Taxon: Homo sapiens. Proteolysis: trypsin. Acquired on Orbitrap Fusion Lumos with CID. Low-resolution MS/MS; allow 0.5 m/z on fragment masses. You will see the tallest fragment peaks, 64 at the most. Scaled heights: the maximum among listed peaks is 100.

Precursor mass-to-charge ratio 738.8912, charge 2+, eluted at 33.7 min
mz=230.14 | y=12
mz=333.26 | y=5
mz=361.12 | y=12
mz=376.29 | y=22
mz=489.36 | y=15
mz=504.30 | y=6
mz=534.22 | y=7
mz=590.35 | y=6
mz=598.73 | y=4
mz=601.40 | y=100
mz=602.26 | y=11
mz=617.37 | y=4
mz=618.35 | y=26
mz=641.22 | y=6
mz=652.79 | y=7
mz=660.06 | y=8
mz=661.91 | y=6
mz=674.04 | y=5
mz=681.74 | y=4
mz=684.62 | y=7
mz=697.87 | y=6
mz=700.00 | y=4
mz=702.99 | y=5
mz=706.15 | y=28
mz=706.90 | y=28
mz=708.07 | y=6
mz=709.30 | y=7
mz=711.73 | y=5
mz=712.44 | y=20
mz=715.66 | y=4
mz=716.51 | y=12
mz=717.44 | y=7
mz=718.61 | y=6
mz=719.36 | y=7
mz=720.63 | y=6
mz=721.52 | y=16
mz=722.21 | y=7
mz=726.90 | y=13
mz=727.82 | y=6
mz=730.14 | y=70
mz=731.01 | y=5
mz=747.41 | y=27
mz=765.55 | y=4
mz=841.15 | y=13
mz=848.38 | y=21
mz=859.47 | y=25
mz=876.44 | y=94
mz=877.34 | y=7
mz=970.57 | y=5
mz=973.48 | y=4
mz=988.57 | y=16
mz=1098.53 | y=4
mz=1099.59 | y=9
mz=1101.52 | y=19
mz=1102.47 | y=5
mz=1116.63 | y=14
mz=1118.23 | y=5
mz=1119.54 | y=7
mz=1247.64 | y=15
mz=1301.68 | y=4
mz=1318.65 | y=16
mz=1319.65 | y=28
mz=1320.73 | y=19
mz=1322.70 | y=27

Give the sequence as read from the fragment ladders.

With a charge of 2+, the precursor at m/z 738.8912 amounts to 1475.768 Da as a neutral molecule.

In the y series, reading runs from the C-terminus and begins at water plus a proton (19.018):
y1 376.29: +357.27 = K(+229.16)
y2 504.30: +128.01 = Q
y3 601.40: +97.10 = P
y5 859.47: +258.07 = maybe E + E
y6 988.57: +129.10 = E
y7 1116.63: +128.06 = Q
Beyond the last y ion, up to the whole peptide (MH+): 360.15 = M with the terminal +229.16

b ions: N-terminus first, starting mass one proton (1.007):
b1 361.12: +360.11 = M with the terminal +229.16
b2 489.36: +128.24 = Q
b3 618.35: +128.99 = E
b4 747.41: +129.06 = E
b5 876.44: +129.03 = E
b6 973.48: +97.04 = P
b7 1101.52: +128.04 = Q
From the final b ion to the full peptide (MH+, water subtracted): 357.24 = K(+229.16)

The peptide in the match is (+229.16)-MQEEEPQK(+229.16), at 1475.770 Da by calculation.

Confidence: 0.99
What each peak is:
* 376.29 = y1+
* 504.30 = y2+
* 601.40 = y3+
* 859.47 = y5+
* 988.57 = y6+
* 1116.63 = y7+
* 361.12 = b1+
* 489.36 = b2+
* 618.35 = b3+
* 747.41 = b4+
* 876.44 = b5+
* 973.48 = b6+
* 1101.52 = b7+
* 712.44 = y4-H2O+
* 970.57 = y6-H2O+
* 1098.53 = y7-H2O+
* 1099.59 = y7-NH3+
* 333.26 = a1+
* 590.35 = a3+
* 719.36 = a4+
* 848.38 = a5+
* 730.14 = prec-H2O++
* 602.26 = y3+ isotope
* 877.34 = b5+ isotope
* 1102.47 = b7+ isotope